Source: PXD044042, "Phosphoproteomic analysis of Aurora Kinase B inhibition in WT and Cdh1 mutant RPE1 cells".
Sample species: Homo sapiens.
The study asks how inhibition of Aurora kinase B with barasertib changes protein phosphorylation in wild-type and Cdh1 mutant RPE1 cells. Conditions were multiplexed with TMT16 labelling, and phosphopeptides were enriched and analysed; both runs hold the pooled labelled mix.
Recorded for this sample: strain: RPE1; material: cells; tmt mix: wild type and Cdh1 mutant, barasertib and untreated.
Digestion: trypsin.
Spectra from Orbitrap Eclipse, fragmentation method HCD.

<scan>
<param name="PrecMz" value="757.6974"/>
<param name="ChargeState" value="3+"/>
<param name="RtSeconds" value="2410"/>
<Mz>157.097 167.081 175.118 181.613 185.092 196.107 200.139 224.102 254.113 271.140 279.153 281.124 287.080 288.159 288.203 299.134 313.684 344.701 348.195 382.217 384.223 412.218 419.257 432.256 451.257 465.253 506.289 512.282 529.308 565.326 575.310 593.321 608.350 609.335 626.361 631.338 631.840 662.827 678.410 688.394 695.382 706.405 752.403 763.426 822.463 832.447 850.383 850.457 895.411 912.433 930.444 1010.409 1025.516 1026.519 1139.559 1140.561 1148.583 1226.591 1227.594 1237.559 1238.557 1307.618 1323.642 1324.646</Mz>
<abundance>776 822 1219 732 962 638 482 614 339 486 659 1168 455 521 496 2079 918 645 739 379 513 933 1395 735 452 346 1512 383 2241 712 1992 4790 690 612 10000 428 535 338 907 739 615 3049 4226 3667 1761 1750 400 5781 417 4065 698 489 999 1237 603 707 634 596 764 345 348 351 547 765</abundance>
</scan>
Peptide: (+304.21)-NSSLGSPSNLC(+57.02)GS(+79.97)PPGSIR, 0.99
Modifications: a TMTpro tag on the N-terminus, carbamidomethylation on C11 and phosphorylation on S13
Elemental formula: C84[13C]7H153N26[15N]2O35PS
Monoisotopic mass: 2270.0687 Da
Mass error: +0.7 ppm
Share of listed intensity explained: 87%
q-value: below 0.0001
From protein: RING finger protein unkempt homolog (UNK, Q9C0B0)
Position in protein: 373-391
Species: Homo sapiens
Measured neutral mass: 2270.070 Da
Identified fragments:
ion	m/z
y1	175.118
y2	288.203
y4	432.256
y5	529.308
y6	626.361
y6 2+	313.684
y8	850.383
y9	1010.409
b1	419.257
b2	506.289
b3	593.321
b4	706.405
b5	763.426
b6	850.457
b9	1148.583
y5-NH3	512.282
y6-H2O	608.350
y6-NH3	609.335
y7-H3PO4	695.382
y7-H3PO4 2+	348.195
y8-H3PO4	752.403
y9-H3PO4	912.433
y10-H3PO4	1025.516
y11-H3PO4	1139.559
y12-H3PO4	1226.591
y13-H3PO4	1323.642
b3-H2O	575.310
b4-H2O	688.394
b6-H2O	832.447
a3	565.326
a4	678.410
a6	822.463
int. SP-CO	157.097
int. SP-H2O	167.081
int. SP	185.092
int. PSN-H2O	281.124
int. PSN	299.134
int. PSNL	412.218
y10-H3PO4 iso1	1026.519
y11-H3PO4 iso1	1140.561
y12-H3PO4 iso1	1227.594
y13-H3PO4 iso1	1324.646